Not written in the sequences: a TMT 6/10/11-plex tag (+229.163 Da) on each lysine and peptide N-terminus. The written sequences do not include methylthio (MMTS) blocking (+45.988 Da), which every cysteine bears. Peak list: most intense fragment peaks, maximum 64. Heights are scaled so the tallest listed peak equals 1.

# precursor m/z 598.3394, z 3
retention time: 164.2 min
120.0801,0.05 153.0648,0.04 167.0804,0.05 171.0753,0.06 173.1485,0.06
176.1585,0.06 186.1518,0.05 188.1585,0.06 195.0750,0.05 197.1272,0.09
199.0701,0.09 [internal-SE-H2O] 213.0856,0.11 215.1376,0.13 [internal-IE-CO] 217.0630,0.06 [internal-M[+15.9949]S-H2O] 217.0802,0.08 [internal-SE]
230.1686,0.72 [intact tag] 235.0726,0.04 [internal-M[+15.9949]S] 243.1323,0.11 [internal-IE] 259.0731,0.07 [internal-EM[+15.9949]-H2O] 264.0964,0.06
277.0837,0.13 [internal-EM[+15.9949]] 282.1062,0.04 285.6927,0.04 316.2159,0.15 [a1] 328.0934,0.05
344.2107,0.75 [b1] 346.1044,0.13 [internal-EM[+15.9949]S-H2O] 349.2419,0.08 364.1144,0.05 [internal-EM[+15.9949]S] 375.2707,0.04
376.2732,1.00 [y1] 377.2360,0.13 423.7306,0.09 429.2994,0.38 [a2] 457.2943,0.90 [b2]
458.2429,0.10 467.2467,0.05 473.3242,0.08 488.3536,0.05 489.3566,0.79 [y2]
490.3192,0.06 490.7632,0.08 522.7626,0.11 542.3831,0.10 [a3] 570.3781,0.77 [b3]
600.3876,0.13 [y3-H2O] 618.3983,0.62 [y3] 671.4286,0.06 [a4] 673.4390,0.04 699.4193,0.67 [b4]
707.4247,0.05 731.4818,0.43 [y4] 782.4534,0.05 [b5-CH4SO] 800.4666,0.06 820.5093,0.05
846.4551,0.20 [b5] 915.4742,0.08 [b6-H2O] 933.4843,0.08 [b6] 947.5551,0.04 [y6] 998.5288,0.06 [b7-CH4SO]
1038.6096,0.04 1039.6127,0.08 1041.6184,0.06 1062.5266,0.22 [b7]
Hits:
  NLIEM[+15.9949]SELEIK (99%)
Molecular formula: C73[13C]8H139N15[15N]2O25S
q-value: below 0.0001
Precursor neutral mass: 1791.996 Da
Residues whose order the peaks leave open: none

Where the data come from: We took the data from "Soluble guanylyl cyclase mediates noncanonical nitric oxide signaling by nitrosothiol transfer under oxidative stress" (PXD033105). Species listed for the study: Mus musculus and Rattus norvegicus. Peptides were generated by digestion with trypsin. Spectra from Q Exactive HF.